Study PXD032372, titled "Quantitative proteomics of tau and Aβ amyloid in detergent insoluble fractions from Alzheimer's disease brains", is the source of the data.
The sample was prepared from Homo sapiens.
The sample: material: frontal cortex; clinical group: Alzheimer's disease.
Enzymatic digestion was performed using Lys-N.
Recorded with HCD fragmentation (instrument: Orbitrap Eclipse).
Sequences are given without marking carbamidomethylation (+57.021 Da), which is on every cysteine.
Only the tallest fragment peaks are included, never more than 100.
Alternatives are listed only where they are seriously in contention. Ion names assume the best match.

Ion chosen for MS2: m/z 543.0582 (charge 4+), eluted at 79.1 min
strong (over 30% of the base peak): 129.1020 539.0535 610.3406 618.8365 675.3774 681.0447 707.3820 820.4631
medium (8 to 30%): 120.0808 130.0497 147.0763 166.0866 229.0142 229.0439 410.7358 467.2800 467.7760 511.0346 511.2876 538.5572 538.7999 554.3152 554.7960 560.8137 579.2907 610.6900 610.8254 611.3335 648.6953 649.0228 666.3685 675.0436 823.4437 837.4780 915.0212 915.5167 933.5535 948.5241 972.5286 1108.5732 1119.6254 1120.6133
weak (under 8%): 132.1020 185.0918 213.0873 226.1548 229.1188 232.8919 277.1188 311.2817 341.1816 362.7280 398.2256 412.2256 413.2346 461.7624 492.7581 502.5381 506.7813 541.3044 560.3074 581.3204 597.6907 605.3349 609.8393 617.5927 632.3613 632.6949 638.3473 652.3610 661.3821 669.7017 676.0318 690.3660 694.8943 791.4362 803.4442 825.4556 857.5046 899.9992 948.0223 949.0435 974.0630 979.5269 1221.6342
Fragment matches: imm. F at 120.0808, y1-NH3 at 130.0497, y1 at 147.0763, int. PD-CO at 185.0918, int. PD at 213.0873, b2 at 226.1548, int. FE at 277.1188, b3 at 341.1816, y6++ at 410.7358, y7++ at 467.2800, y18++++ at 511.0346, y18++++ isotope at 511.2876, parent-H2O++++ at 538.5572, parent-NH3++++ at 538.7999, parent-NH3++++ isotope at 539.0535, b11++ at 554.3152, y9++ at 560.3074, y4 at 579.2907, y10++ at 609.8393, y16+++ at 610.3406, b12++ at 618.8365, y17+++ at 648.6953, b13-H2O++ at 666.3685, b18+++ at 675.0436, b13++ at 675.3774, y18+++ at 681.0447, y5-NH3 at 690.3660, y12++ at 694.8943, y5 at 707.3820, y6-NH3 at 803.4442, y6 at 820.4631, y16++ at 915.0212, y16++ isotope at 915.5167, y7 at 933.5535, y17++ at 972.5286, y9 at 1119.6254
Putative peptide: KPDGVQRGLVGEIIKRFEQ
Match probability: 99%
Other candidates: none in contention
Mods: none
Molecular formula: C96H161N29O28
Precursor mass error: -1.3 ppm
Intensity explained: 63%
Bonds covered: 12 of 18
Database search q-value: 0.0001
Order not fixed by the main ion series: G4-R7, G8-L9, R16-E18